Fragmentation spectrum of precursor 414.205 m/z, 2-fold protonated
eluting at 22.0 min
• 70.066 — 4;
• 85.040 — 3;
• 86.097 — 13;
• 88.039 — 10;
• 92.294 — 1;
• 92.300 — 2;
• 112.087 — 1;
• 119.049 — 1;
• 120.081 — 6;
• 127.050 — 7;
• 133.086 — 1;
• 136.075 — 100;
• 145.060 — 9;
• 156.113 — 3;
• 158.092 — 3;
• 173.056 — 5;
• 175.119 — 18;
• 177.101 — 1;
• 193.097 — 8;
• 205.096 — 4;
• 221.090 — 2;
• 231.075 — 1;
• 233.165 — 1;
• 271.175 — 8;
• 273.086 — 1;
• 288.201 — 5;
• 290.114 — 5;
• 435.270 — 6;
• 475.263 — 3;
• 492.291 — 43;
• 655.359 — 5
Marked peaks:
* 86.10 = imm(L/I)
* 88.04 = a1
* 112.09 = imm(R-NH3)
* 120.08 = imm(F)
* 136.08 = imm(Y)
* 145.06 = a2
* 158.09 = y1-NH3
* 173.06 = b2
* 175.12 = y1
* 177.10 = internal GF-CO
* 193.10 = internal GY-CO
* 205.10 = internal GF
* 221.09 = internal GY
* 271.18 = y2-NH3
* 288.20 = y2
* 435.27 = y3
* 475.26 = y4-NH3
* 492.29 = y4
* 655.36 = y5
Candidate sequences:
* DGYGFLR, 99%
Chemical formula: C38H54N10O11
Backbone bonds with an ion: 5 of 6
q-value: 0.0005
Measured neutral mass: 826.395 Da

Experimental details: Proteolytic enzyme: trypsin. Frag. method: HCD.